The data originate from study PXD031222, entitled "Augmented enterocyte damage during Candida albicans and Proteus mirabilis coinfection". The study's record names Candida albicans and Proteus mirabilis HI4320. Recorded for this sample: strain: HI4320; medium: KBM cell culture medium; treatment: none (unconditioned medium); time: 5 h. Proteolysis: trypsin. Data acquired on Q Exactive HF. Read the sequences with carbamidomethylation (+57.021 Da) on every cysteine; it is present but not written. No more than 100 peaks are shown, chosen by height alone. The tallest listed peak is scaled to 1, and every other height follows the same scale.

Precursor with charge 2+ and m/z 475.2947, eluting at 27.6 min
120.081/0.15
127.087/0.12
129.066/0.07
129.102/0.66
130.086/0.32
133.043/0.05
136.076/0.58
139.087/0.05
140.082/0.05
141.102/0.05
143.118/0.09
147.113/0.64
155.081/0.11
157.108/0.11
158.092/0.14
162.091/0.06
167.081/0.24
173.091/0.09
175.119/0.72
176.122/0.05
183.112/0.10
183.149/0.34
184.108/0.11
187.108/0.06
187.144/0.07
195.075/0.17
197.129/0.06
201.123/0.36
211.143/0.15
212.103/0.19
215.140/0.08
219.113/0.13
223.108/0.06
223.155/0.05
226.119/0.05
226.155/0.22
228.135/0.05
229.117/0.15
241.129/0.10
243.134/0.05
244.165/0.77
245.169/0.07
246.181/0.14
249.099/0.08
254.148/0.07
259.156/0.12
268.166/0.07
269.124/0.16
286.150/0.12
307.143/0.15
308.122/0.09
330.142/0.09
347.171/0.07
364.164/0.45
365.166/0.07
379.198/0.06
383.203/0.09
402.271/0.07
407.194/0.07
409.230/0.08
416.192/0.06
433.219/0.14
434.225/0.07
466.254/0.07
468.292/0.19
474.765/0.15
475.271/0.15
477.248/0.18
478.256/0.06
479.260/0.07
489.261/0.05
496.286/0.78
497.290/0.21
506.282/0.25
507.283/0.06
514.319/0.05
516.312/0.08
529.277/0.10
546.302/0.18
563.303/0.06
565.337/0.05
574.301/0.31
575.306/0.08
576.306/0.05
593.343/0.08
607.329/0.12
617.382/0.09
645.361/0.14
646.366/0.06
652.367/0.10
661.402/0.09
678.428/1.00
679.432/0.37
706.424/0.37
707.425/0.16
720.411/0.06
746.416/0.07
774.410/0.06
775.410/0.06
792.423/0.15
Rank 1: REPLPLPK
Estimated confidence: 99%
Theoretical neutral mass: 948.5757 Da | Precursor mass error: -0.8 ppm | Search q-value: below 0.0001 | Neutral mass: 948.575 Da | Residues whose order the peaks leave open: R1-E2
Ions assigned: 129.102 [y1-H2O]; 130.086 [y1-NH3]; 147.113 [y1]; 226.155 [y2-H2O]; 244.165 [y2]; 245.169 [y2 isotope]; 269.124 [b2-NH3]; 286.150 [b2]; 383.203 [b3]; 468.292 [a4]; 479.260 [b4-NH3]; 496.286 [b4]; 497.290 [b4 isotope]; 593.343 [b5]; 678.428 [a6]; 679.432 [a6 isotope]; 706.424 [b6]; 707.425 [b6 isotope]
Apparently also in the isolation window: RFELVER (2+), giving 175.119 [y1]; 433.219 [b3]; 516.312 [y4]; 546.302 [b4]; 774.410 [b6]; 792.423 [y6]